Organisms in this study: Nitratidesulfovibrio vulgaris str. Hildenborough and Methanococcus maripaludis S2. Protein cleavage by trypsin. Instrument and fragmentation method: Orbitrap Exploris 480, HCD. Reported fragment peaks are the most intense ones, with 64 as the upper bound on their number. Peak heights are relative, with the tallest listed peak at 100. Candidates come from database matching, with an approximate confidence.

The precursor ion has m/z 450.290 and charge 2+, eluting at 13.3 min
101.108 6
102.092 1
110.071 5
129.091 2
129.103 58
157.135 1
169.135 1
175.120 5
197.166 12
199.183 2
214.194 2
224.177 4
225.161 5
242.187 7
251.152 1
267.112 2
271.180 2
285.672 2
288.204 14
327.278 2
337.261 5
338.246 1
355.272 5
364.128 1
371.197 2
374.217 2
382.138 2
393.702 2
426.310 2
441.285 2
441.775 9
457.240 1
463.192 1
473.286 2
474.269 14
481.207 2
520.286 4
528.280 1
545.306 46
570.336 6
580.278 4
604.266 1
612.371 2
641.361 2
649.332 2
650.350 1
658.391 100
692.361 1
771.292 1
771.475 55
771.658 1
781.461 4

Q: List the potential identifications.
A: {"KLIAGELR": "99%"}

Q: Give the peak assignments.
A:
mz,ion
101.108,a1
175.120,y1
214.194,a2
224.177,b2-18
225.161,b2-17
242.187,b2
271.180,y2-17
288.204,y2
327.278,a3
337.261,b3-18
338.246,b3-17
355.272,b3
371.197,internal-IAGE
426.310,b4
441.285,p-18^2
441.775,p-17^2
457.240,y4-17
474.269,y4
528.280,y5-17
545.306,y5
612.371,b6
641.361,y6-17
658.391,y6
771.475,y7
Probable second peptide in the scan: EHDVVVTPVAQR (3+), giving b2 267.112, y3 374.217, b3 382.138, y4 473.286, b4 481.207, y5 570.336, b5 580.278